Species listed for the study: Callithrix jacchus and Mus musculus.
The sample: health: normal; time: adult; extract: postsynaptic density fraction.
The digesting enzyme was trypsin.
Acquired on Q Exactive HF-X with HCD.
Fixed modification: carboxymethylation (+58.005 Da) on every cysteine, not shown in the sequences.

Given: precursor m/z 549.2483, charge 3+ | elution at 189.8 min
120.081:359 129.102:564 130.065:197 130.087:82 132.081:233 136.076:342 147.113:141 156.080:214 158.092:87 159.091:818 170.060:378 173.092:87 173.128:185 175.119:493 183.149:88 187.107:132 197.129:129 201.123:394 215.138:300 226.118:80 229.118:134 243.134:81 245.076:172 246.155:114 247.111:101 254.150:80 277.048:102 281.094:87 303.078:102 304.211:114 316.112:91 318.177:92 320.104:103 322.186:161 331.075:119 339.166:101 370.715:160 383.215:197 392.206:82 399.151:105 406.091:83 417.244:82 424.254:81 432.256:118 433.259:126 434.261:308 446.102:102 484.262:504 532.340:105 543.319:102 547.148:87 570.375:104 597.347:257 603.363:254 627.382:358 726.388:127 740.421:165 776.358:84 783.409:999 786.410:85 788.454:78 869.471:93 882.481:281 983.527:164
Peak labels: 158.092 (y1-17), 159.091 (imm(W)), 175.119 (y1), 246.155 (y2), 316.112 (int(DEA)), 320.104 (a2), 383.215 (y3), 392.206 (y7(2+)), 406.091 (int(CDE)), 484.262 (y4), 597.347 (y5), 726.388 (y6), 783.409 (y7), 882.481 (y8), 983.527 (y9)
Best hit: WCDEATVGEITHAR
Reliability: confident, 99%
Modified residues: only the fixed ones
Molecular formula: C69H104N20O25S
Species: Callithrix jacchus
Precursor neutral mass: 1644.723 Da
Peptide ends: one end was not made by the enzyme
Order taken from the database: W1-A5